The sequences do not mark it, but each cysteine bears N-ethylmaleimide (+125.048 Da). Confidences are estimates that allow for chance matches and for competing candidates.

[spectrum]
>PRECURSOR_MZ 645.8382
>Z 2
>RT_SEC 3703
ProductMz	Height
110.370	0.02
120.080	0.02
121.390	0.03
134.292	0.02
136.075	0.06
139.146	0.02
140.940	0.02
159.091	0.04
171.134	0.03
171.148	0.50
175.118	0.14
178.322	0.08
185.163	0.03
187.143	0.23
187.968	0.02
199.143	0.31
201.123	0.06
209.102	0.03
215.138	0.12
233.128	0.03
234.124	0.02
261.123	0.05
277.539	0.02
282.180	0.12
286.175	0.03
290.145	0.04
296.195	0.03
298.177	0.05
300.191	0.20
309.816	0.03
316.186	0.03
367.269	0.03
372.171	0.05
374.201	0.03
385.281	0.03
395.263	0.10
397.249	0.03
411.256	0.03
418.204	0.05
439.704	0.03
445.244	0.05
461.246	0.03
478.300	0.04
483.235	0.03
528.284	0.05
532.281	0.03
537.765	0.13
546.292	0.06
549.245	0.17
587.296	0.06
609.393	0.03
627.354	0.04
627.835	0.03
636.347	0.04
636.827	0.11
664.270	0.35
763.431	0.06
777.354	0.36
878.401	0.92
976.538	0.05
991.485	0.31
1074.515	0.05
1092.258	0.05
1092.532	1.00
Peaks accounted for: a2 at 171.148, y1 at 175.118, int TL-CO at 187.143, b2 at 199.143, int VT at 201.123, int TL at 215.138, b3-H2O at 282.180, y2 at 290.145, int TLT-H2O at 298.177, b3 at 300.191, int TLT at 316.186, b4-H2O at 395.263, y3 at 418.204, y7++ at 439.704, y9-H2O++ at 537.765, y4 at 549.245, y10-H2O++ at 587.296, b6-H2O at 609.393, precursor-H2O++ at 636.827, y5 at 664.270, y6 at 777.354, y7 at 878.401, y8 at 991.485, y9-H2O at 1074.515, y9 at 1092.532
What it could be:
1. VVTLTLDMQDR (99%)
PTMs: none | Molecular formula: C54H95N15O19S | Intensity explained: 80% | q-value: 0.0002 | Observed mass: 1289.662 Da | Residues whose order the peaks leave open: none

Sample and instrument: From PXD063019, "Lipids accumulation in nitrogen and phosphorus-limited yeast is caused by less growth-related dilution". The study's record names Yarrowia lipolytica and Rhodotorula toruloides. Recorded for this sample: strain: IFO0880; material: cells; method: label-free data-dependent acquisition, Orbitrap Fusion Lumos. Peptides were generated by digestion with trypsin. MS2 fragmentation method: HCD.